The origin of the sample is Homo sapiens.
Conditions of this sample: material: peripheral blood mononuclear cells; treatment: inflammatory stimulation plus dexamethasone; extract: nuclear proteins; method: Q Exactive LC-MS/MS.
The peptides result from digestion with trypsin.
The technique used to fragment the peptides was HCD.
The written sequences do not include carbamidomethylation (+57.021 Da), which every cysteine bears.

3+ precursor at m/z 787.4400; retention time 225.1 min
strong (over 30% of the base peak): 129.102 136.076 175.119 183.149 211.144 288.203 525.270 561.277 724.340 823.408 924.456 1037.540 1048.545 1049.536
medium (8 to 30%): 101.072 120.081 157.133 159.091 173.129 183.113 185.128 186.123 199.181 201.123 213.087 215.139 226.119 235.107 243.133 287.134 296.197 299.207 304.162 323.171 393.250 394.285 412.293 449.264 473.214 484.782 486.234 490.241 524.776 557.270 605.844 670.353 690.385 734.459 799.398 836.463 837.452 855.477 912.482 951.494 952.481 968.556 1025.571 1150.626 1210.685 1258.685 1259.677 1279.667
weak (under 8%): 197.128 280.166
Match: LGKLPPQYALELLTVYAWER (confident)
Elemental formula: C113H174N26O29
Source protein: 2'-5'-oligoadenylate synthase 1 (OAS1, P00973)
Protein positions: 223-242
Protein's organism: Homo sapiens
Peak annotations: 175.119 y1 +R, 304.162 y2 +E, 490.241 y3 +W, 561.277 y4 +A, 724.340 y5 +Y, 823.408 y6 +V, 924.456 y7 +T, 1037.540 y8 +L, 1150.626 y9 +L, 1279.667 y10 +E, 299.207 b3 +LGK, 412.293 b4 +L, 734.459 b7 +PPQ, 449.264 b8^2 +Y, 968.556 b9 +A, 484.782 b9^2, 1210.685 b11 +LE, 605.844 b11^2, 287.134 y2-NH3, 473.214 y3-NH3, 394.285 b4-H2O, 157.133 int AL-CO, 173.129 int TV-CO, 183.113 int TV-H2O, 183.149 int LP-CO, 185.128 int AL, 186.123 int GK, 197.128 int LT-H2O, 201.123 int TV, 211.144 int LP, 215.139 int LT, 226.119 int PQ, 235.107 int YA, 243.133 int LE, 323.171 int PPQ, 486.234 int PPQY, 557.270 int PPQYA, 670.353 int PPQYAL, 101.072 imm(Q), 136.076 imm(Y), 159.091 imm(W)